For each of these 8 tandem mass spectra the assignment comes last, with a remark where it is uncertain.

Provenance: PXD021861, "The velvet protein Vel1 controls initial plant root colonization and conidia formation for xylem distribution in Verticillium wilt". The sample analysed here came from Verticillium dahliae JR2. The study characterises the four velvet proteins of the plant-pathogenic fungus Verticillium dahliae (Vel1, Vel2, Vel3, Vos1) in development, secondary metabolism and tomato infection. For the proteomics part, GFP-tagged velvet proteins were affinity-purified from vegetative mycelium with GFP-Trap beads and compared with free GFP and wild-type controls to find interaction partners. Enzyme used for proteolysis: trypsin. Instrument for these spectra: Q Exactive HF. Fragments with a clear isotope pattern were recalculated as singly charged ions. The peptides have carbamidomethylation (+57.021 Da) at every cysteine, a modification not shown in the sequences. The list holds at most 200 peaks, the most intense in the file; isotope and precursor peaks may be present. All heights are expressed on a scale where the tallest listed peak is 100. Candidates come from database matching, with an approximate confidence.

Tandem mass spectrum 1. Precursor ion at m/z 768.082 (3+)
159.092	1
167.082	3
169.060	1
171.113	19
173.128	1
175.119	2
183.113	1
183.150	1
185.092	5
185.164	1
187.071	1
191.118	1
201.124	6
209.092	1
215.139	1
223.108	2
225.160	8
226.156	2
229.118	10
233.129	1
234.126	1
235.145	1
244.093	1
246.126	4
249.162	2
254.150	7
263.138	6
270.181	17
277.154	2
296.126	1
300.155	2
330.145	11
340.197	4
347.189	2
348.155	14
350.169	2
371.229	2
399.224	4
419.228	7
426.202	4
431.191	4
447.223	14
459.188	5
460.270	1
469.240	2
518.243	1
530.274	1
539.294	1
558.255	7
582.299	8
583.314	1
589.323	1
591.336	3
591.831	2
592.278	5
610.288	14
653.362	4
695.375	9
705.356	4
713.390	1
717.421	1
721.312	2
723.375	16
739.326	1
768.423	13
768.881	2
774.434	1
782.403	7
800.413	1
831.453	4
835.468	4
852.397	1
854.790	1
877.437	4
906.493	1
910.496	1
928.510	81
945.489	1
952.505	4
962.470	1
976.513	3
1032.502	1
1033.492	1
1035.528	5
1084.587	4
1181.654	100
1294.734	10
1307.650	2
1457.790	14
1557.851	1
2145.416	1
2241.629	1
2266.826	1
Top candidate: GLVEPSYVYLPGVPGGKEIAEK [99%]
Matched peaks: 167.082 = int(PS-18), 171.113 = b2, 185.092 = int(PS), 201.124 = int(VE-28), 229.118 = int(VE), 235.145 = int(YV-28), 249.162 = int(YL-28), 254.150 = int(PGV), 263.138 = int(YV), 270.181 = b3, 277.154 = int(YL), 330.145 = int(PSY-18), 340.197 = int(PGGK), 347.189 = y3, 348.155 = int(PSY), 350.169 = int(SYV), 371.229 = a4, 399.224 = b4, 426.202 = int(YVY), 447.223 = int(PSYV), 460.270 = y4, 469.240 = int(PGGKE), 583.314 = b6, 589.323 = y5, 591.336 = y12(2+), 610.288 = int(PSYVY), 717.421 = y6, 723.375 = int(PSYVYL), 774.434 = y7, 831.453 = y8, 910.496 = y9-18, 928.510 = y9, 952.505 = y18(2+), 1084.587 = y11, 1181.654 = y12, 1294.734 = y13, 1457.790 = y14

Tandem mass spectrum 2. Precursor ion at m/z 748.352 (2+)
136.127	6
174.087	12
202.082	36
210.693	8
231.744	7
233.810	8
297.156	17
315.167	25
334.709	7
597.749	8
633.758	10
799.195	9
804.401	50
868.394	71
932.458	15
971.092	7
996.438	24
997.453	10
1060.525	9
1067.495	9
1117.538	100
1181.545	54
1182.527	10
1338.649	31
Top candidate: NSIGGAGAPQGM[Oxidation]YTR [90%]
Matched peaks: 174.087 = a2, 202.082 = b2, 297.156 = b3-18, 315.167 = b3, 804.401 = y7-64, 868.394 = y7, 932.458 = y9-64, 996.438 = y9, 1067.495 = y10, 1117.538 = y12-64, 1181.545 = y12

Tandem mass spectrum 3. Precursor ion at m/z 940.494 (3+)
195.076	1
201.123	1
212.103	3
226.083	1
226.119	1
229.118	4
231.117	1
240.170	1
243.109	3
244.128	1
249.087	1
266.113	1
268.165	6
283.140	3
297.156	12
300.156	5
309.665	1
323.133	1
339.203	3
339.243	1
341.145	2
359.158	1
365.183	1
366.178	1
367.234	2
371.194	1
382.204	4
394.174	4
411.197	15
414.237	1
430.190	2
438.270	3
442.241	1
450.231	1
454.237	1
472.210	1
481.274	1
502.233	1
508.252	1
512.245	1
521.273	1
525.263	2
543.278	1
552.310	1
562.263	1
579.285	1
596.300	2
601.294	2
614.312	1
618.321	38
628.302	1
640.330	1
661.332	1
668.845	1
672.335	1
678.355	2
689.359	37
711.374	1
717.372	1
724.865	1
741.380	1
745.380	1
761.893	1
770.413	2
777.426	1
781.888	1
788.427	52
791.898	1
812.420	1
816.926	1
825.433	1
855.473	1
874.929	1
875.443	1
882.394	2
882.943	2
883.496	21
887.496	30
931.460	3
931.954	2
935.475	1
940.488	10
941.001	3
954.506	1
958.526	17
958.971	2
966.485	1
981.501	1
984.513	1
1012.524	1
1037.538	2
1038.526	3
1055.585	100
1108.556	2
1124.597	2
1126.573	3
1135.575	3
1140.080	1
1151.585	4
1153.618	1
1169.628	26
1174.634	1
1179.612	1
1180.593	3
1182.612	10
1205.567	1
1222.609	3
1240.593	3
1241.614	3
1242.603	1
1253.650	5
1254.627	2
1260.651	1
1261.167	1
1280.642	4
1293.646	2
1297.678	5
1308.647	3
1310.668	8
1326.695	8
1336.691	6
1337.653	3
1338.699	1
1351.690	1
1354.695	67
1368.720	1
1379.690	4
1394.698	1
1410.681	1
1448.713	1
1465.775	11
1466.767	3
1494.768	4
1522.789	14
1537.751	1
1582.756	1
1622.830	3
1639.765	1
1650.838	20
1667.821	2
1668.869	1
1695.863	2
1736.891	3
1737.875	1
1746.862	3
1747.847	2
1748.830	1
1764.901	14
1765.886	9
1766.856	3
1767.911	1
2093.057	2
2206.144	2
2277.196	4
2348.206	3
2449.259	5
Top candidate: IDAATAALRPSDATPAQNPAVVAPATSSR [99%]
Matched peaks: 201.123 = a2, 212.103 = int(NP), 226.119 = int(AAT-18), 229.118 = b2, 243.109 = int(QN), 244.128 = int(AAT), 268.165 = int(PAV), 283.140 = int(NPA), 297.156 = int(PAQ), 300.156 = b3, 309.665 = y6(2+), 339.203 = int(VAPA), 359.158 = int(DAAT), 367.234 = int(PAVV), 371.194 = b4, 411.197 = int(PAQN), 438.270 = int(PAVVA), 450.231 = y4, 508.252 = int(PAQNP), 521.273 = y5, 525.263 = b6-18, 543.278 = b6, 579.285 = int(PAQNPA), 596.300 = b7-18, 601.294 = y6-17, 614.312 = b7, 618.321 = y6, 668.845 = b14-18(2+), 672.335 = y7-17, 689.359 = y7, 717.372 = b15-18(2+), 761.893 = b16(2+), 770.413 = y8-18, 788.427 = y8, 816.926 = b17-18(2+), 882.943 = b18(2+), 883.496 = b9, 887.496 = y9, 940.488 = prec(3+), 958.526 = y10, 1038.526 = y21-17(2+), 1055.585 = y11, 1169.628 = y12, 1182.612 = b12, 1253.650 = b13, 1260.651 = y26(2+), 1297.678 = y13, 1326.695 = a14, 1336.691 = b14-18, 1351.690 = y14-17, 1354.695 = b14, 1368.720 = y14, 1465.775 = y15, 1466.767 = y15 iso1, 1522.789 = b16, 1650.838 = b17, 1736.891 = a18, 1746.862 = b18-18, 1764.901 = b18, 2093.057 = y21, 2206.144 = y22, 2277.196 = y23, 2348.206 = y24, 2449.259 = y25

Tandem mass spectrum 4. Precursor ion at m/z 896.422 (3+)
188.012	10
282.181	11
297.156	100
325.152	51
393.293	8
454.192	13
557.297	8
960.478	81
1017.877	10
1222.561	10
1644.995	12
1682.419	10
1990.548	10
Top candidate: [Gln->pyro-Glu]-QGGVEYPALITSHEFDPESSLNTGR [60%]
Matched peaks: 282.181 = int(PAL), 297.156 = a4, 325.152 = b4, 454.192 = b5, 960.478 = y9, 1222.561 = y11

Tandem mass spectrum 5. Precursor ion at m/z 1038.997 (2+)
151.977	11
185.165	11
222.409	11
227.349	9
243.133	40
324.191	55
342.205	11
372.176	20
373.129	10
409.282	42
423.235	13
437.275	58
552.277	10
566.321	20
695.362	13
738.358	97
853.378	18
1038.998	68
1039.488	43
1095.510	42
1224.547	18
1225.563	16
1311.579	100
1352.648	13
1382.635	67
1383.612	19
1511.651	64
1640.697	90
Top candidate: [Gln->pyro-Glu]-QIVIEEASENKDWETFR [99%]
Matched peaks: 243.133 = int(IE), 324.191 = b3, 342.205 = int(VIE), 372.176 = int(IEE), 409.282 = a4, 423.235 = y3, 437.275 = b4, 552.277 = y4, 566.321 = b5, 695.362 = b6, 738.358 = y5, 853.378 = y6, 1038.998 = prec(2+), 1095.510 = y8, 1224.547 = y9, 1311.579 = y10, 1382.635 = y11, 1511.651 = y12, 1640.697 = y13

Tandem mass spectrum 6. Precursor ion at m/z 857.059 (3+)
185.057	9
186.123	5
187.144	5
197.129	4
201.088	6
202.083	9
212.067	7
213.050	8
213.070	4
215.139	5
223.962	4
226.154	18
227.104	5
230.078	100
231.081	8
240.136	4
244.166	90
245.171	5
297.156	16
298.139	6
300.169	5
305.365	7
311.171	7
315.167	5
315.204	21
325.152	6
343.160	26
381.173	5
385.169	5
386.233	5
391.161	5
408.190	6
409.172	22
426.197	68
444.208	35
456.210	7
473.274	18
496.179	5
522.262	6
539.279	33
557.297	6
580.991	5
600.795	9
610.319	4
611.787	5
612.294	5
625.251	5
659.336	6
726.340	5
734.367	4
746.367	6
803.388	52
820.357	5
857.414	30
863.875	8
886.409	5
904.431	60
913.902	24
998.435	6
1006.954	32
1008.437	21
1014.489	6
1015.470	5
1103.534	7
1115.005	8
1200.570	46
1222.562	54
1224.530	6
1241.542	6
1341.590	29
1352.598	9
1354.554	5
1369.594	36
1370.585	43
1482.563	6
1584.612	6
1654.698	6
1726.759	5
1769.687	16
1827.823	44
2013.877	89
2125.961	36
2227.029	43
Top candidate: GDGITVERQWEVDTSEDGDAPHR [60%]
Matched peaks: 202.083 = a3, 212.067 = b3-18, 230.078 = b3, 231.081 = b3 iso1, 315.167 = a4, 325.152 = b4-18, 343.160 = b4, 426.197 = b5-18, 444.208 = b5, 2125.961 = y18, 2227.029 = y19

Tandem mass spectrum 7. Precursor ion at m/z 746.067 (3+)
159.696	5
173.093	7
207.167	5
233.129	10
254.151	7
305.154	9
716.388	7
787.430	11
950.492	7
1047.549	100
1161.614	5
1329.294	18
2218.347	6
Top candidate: ATVASVGDLYVLPYAEELGLR [90%]
Matched peaks: 173.093 = b2, 254.151 = b3-18, 716.388 = y6, 787.430 = y7, 950.492 = y8, 1047.549 = y9

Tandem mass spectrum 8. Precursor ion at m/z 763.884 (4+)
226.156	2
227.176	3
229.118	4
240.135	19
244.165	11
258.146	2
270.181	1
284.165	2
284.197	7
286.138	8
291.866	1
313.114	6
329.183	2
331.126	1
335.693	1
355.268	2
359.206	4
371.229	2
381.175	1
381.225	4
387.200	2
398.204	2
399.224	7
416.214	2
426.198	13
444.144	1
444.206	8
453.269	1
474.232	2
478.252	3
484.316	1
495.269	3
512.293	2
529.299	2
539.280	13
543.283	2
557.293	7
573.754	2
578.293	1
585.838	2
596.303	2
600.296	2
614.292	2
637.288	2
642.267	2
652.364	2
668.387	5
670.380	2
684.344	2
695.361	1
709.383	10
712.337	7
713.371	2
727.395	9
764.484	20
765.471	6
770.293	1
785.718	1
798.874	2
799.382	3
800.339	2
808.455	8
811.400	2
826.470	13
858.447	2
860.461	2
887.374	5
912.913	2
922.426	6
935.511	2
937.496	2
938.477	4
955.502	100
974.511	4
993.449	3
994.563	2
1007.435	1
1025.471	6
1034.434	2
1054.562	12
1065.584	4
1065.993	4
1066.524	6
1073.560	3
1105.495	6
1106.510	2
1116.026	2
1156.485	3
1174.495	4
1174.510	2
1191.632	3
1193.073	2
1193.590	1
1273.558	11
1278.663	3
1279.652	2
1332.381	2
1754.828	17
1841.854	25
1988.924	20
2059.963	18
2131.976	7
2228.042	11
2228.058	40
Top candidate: SANGLIIGVPAAFSGTCSASHVPSYINHPK [90%]
Matched peaks: 226.156 = y2-18, 227.176 = int(LI), 240.135 = int(PAA), 244.165 = y2, 270.181 = int(IGV), 284.197 = int(GLI), 313.114 = b4-17, 381.225 = y3, 387.200 = int(PAAF), 426.198 = b5-17, 474.232 = int(PAAFS), 478.252 = y8(2+), 495.269 = y4, 539.280 = b6-17, 652.364 = b7-17, 709.383 = b8-17, 712.337 = int(PSYINH), 798.874 = y14(2+), 799.382 = y14(2+) iso1, 808.455 = b9-17, 858.447 = y7, 912.913 = y17-17(2+), 937.496 = y8-18, 938.477 = y8-17, 955.502 = y8, 1054.562 = y9, 1065.993 = y20(2+), 1191.632 = y10, 1278.663 = y11, 1754.828 = y16, 1841.854 = y17, 1988.924 = y18, 2059.963 = y19, 2228.058 = y21